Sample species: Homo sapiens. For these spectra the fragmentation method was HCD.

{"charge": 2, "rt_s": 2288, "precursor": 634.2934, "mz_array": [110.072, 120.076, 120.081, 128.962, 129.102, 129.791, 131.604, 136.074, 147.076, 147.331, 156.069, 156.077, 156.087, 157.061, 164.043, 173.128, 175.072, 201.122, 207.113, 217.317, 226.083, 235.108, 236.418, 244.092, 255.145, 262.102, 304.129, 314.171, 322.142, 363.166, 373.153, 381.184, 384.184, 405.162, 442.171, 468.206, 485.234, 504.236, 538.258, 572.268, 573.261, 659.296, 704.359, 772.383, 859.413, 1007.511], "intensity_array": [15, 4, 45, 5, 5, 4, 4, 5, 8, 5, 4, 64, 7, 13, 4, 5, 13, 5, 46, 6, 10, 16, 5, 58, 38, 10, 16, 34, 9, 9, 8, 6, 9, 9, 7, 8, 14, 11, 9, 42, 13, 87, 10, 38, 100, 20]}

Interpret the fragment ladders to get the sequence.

Neutral precursor mass: 1266.572 Da, from m/z 634.2934 at charge 2+.

Stepping through the y ions from the C-terminus, beginning from water plus a proton (19.018):
y1 156.077: +137.059 = H
y2 255.145: +99.068 = V
y3 384.184: +129.039 = E
y4 485.234: +101.050 = T
y5 572.268: +87.034 = S
y6 659.296: +87.028 = S
y7 772.383: +113.087 = L/I
y8 859.413: +87.030 = S
Delta (MH+ - last y): 408.17 = unidentified residues

The b ions, taken from the N-terminus, build up from a proton (1.007):
b2 175.072: +174.065 = perhaps S + S
b3 262.102: +87.030 = S

b 262.102 plus y 859.413 differs from the neutral mass plus two protons by 147.07 = F

From these steps alone: <gap 174.065>SFSLSSTEVH. L = Leu or Ile.

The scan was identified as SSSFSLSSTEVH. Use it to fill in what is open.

174.065 Da is SS, whose residues add up to 174.064.
The whole peptide comes to 1266.573 Da, against 1266.572 measured.

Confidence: confident
Interpreted peaks:
859.41: y(8)
659.30: y(6)
156.08: y(1)
244.09: b(3)-H2O
207.11: internal SF-CO
120.08: imm. F
572.27: y(5)
772.38: y(7)
255.15: y(2)
235.11: internal SF
110.07: imm. H
485.23: y(4)
175.07: b(2)
157.06: b(2)-H2O
262.10: b(3)
538.26: y(10)-H2O 2+
405.16: internal SSTE
384.18: y(3)
147.08: a(2)
201.12: internal SL
173.13: internal SL-CO